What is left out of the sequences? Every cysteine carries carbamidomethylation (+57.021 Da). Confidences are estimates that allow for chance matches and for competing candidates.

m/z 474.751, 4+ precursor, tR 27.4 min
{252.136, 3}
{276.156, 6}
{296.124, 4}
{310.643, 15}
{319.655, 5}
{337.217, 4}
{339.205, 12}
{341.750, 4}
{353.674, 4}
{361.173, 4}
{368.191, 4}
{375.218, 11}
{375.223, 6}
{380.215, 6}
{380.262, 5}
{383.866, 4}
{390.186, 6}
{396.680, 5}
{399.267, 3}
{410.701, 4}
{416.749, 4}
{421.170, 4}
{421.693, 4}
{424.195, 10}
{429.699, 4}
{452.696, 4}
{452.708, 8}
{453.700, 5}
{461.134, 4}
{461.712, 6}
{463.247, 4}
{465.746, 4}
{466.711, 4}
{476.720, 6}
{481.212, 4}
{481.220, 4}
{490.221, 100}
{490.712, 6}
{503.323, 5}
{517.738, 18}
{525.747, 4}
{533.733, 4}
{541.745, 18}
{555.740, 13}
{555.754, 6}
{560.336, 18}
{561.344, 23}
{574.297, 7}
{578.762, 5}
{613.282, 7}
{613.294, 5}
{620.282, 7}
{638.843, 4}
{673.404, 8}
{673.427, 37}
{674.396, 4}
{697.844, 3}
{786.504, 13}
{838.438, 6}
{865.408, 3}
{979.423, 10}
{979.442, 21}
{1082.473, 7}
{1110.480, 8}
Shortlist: {"HRNPDTGSGGMLLGKVEK": 0.99}
PTMs: none | Molecular formula: C79H134N26O26S | Monoisotopic mass: 1894.9683 Da | Share of listed intensity explained: 52% | Bond coverage: 11 of 17 | Source protein: L-erythro-3,5-diaminohexanoate dehydrogenase N-terminal domain-containing protein (NEF87_002591, A0ABY6HUP6) | Protein positions: 80-97 | Organism: Candidatus Lokiarchaeum | Observed mass: 1894.975 Da | Order not fixed by the main ion series: H1-D5, G7-S8, E17-K18
Matched peaks:
y2: 276.156
y3: 375.223
y4: 503.323
y5: 560.336
y6: 673.427
y6++: 337.217
y7: 786.504
y13++: 638.843
b5: 620.282
b5++: 310.643
b6++: 361.173
b8: 865.408
b9++: 461.712
b10: 979.442
b10++: 490.221
b11: 1110.480
b11++: 555.740
b8-H2O++: 424.195
b9-H2O++: 452.708
b10-H2O++: 481.212
a3: 380.215

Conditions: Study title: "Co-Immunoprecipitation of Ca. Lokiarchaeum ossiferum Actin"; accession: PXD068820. The sample is from Candidatus Lokiarchaeum ossiferum. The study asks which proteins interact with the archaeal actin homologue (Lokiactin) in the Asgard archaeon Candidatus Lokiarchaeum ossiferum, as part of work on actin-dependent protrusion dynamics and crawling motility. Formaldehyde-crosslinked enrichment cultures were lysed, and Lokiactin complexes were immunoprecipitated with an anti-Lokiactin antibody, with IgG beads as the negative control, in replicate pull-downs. Experimental condition: material: formaldehyde-crosslinked cell lysate; treatment: anti-Lokiactin antibody pull-down; extract: immunoprecipitation, on-bead digest. Digested with trypsin. Instrument | timsTOF HT.